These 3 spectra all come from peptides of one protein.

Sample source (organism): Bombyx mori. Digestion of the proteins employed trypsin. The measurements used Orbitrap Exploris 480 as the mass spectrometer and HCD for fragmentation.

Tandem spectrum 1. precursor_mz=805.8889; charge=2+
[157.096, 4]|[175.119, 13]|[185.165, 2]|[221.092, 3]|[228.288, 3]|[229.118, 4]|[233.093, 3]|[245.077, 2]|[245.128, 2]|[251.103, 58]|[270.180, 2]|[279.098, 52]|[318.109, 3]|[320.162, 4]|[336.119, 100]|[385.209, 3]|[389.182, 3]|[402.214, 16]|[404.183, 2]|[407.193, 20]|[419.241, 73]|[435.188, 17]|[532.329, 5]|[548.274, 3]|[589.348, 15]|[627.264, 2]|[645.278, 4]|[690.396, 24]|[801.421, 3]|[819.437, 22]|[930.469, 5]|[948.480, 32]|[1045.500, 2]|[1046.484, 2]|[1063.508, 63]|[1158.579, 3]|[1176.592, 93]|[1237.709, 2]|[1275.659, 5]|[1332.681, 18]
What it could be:
#1 DYGVLDEETGIPFR	0.99
Assignments: 157.096 is internal GV | 175.119 is y(1)+ | 221.092 is internal YG | 229.118 is internal LD | 245.077 is internal DE | 245.128 is internal PF | 251.103 is a(2)+ | 270.180 is internal GVL | 279.098 is b(2)+ | 318.109 is b(3)-H2O+ | 320.162 is internal YGV | 336.119 is b(3)+ | 385.209 is internal GVLD | 402.214 is y(3)-NH3+ | 407.193 is a(4)+ | 419.241 is y(3)+ | 435.188 is b(4)+ | 532.329 is y(4)+ | 548.274 is b(5)+ | 589.348 is y(5)+ | 690.396 is y(6)+ | 801.421 is y(7)-H2O+ | 819.437 is y(7)+ | 930.469 is y(8)-H2O+ | 948.480 is y(8)+ | 1045.500 is y(9)-H2O+ | 1046.484 is y(9)-NH3+ | 1063.508 is y(9)+ | 1158.579 is y(10)-H2O+ | 1176.592 is y(10)+ | 1275.659 is y(11)+ | 1332.681 is y(12)+

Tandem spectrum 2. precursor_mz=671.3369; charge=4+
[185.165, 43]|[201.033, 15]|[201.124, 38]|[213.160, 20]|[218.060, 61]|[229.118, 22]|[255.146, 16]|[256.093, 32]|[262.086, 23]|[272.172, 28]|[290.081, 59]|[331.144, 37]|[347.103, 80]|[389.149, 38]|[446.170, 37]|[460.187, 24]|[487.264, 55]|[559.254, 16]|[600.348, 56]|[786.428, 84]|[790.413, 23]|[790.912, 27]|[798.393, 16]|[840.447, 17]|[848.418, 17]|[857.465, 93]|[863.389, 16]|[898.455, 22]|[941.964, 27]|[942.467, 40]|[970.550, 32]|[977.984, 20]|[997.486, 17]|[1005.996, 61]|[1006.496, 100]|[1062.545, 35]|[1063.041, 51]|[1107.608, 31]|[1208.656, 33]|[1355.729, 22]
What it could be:
#1 IGC(cam)EVLGASTDSHFTHLAWINTPR	0.90
Assignments: 185.165 is internal VL-CO | 201.124 is internal EV-CO | 213.160 is internal VL | 218.060 is internal GC(cam) | 229.118 is internal EV | 255.146 is y(2)-NH3+ | 262.086 is internal C(cam)E-CO | 272.172 is y(2)+ | 290.081 is internal C(cam)E | 331.144 is b(3)+ | 347.103 is internal GC(cam)E | 389.149 is internal C(cam)EV | 446.170 is internal GC(cam)EV | 460.187 is b(4)+ | 487.264 is y(4)+ | 559.254 is b(5)+ | 600.348 is y(5)+ | 786.428 is y(6)+ | 790.413 is y(13)++ | 790.912 is y(13)++ M+1 | 840.447 is y(7)-NH3+ | 857.465 is y(7)+ | 898.455 is y(15)++ | 941.964 is y(16)++ | 942.467 is y(16)++ M+1 | 970.550 is y(8)+ | 997.486 is y(18)-NH3++ | 1005.996 is y(18)++ | 1006.496 is y(18)++ M+1 | 1062.545 is y(19)++ | 1063.041 is y(19)++ M+1 | 1107.608 is y(9)+ | 1208.656 is y(10)+ | 1355.729 is y(11)+

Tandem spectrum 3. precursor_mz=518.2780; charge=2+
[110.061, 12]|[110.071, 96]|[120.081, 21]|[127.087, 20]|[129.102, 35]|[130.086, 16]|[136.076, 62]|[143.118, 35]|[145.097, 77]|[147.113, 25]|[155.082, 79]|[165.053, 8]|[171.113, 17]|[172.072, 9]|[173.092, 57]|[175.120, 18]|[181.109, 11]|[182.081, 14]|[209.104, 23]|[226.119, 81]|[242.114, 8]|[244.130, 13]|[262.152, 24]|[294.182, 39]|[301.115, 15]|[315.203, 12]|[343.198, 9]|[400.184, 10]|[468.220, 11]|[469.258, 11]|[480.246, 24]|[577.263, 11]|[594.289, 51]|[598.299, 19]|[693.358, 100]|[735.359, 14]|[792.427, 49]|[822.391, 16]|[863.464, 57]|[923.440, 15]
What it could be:
#1 ATAVVNGEFK	0.99
Assignments: 120.081 is immonium F | 129.102 is y(1)-H2O+ | 130.086 is y(1)-NH3+ | 143.118 is internal AV-CO | 145.097 is a(2)+ | 147.113 is y(1)+ | 155.082 is b(2)-H2O+ | 171.113 is internal AV | 172.072 is internal NG | 173.092 is b(2)+ | 226.119 is b(3)-H2O+ | 244.130 is b(3)+ | 294.182 is y(2)+ | 301.115 is internal NGE | 315.203 is a(4)+ | 343.198 is b(4)+ | 400.184 is internal VNGE | 480.246 is y(4)+ | 577.263 is y(5)-NH3+ | 594.289 is y(5)+ | 693.358 is y(6)+ | 792.427 is y(7)+ | 863.464 is y(8)+
Further peaks fit a co-eluting peptide: HATSAYTSHEFFR (3+), giving 175.120 is y(1)+ | 209.104 is b(2)+ | 468.220 is b(5)+ | 469.258 is y(3)+ | 598.299 is y(4)+ | 735.359 is y(5)+ | 822.391 is y(6)+ | 923.440 is y(7)+

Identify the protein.
thioredoxin-dependent peroxiredoxin (692638, A0A8R2G729).

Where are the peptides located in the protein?
ATAVVNGEFK (66-75), IGCEVLGASTDSHFTHLAWINTPR (117-140), DYGVLDEETGIPFR (163-176).

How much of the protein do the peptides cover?
48 of 247 residues (19%).